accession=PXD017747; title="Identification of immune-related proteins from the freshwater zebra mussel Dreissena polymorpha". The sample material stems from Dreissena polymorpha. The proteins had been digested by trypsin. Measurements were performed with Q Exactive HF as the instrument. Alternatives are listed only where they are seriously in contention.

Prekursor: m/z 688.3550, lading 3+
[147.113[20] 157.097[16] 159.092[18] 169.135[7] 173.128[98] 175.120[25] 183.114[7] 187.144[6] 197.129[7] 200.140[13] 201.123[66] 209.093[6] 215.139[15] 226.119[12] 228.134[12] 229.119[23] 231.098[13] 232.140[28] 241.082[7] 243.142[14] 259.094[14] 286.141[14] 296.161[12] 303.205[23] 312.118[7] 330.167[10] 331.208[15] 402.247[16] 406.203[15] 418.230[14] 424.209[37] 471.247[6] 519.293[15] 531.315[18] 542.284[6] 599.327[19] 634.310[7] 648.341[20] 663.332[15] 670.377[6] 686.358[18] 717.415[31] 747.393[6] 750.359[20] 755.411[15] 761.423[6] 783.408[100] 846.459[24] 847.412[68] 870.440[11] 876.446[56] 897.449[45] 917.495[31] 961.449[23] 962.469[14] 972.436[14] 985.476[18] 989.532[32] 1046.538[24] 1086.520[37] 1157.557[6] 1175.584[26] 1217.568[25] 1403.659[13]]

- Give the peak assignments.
  y1	175.120
b2-NH3	226.119
int(AVG)	228.134
y2	232.140
b2	243.142
y3	331.208
y4	402.247
b3	406.203
y8²⁺	424.209
int(LEID)	471.247
b4	519.293
y6-CH4SO	599.327
b5	648.341
y6	663.332
y7-CH4SO	686.358
y7	750.359
b6	761.423
y8-CH4SO	783.408
y8	847.412
b7	876.446
y9-CH4SO	897.449
y9	961.449
b8	989.532

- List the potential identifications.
  NKYLEIDLINPSNM(ox)AVGR (very high)
Probable co-eluting peptide: SLEEAESVLDGVK, 2+, precursor 688.35. Ions: y1 147.113, b2 201.123, y3 303.205, b3 330.167, y4 418.230, y5 531.315, y7 717.415, y8 846.459, y9 917.495, y10 1046.538, y11 1175.584